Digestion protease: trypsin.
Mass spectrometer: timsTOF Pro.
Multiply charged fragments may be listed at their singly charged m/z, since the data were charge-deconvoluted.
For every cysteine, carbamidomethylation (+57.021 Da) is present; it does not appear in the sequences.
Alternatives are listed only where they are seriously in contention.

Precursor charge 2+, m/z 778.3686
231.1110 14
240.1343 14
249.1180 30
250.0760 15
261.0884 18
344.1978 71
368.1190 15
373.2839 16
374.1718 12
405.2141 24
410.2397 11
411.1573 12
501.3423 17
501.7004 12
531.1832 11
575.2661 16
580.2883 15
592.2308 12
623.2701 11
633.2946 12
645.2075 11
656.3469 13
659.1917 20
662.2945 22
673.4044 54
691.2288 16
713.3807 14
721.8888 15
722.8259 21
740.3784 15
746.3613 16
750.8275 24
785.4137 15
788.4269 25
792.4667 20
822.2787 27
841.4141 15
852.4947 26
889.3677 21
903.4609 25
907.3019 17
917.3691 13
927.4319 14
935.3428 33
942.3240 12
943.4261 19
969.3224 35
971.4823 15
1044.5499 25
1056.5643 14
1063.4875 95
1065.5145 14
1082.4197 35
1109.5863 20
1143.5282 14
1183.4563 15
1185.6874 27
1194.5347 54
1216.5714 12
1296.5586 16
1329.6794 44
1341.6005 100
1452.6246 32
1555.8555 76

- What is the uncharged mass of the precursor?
  A neutral mass of 1554.723 Da follows from (m/z − 1.00728) × 2.

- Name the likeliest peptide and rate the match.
  ITFMCN[Deamidated]DHYILK, probability 0.99

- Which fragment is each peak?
  1341.6005 [y10], 1063.4875 [y8], 344.1978 [b3-H2O], 1194.5347 [y9], 673.4044 [y5], 788.4269 [y6], 903.4609 [y7], 662.2945 [y10-H2O 2+], 373.2839 [y3], 1296.5586 [b10], 368.1190 [N[Deamidated]DH internal], 1183.4563 [b9], 592.2308 [b9 2+], 501.7004 [b8-H2O 2+], 531.1832 [N[Deamidated]DHY internal]

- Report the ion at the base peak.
  The signal at m/z 1341.6005 is annotated y10: the last 10 residues (FMCNDHYILK), charge 1+.

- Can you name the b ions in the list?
  b9 and b10.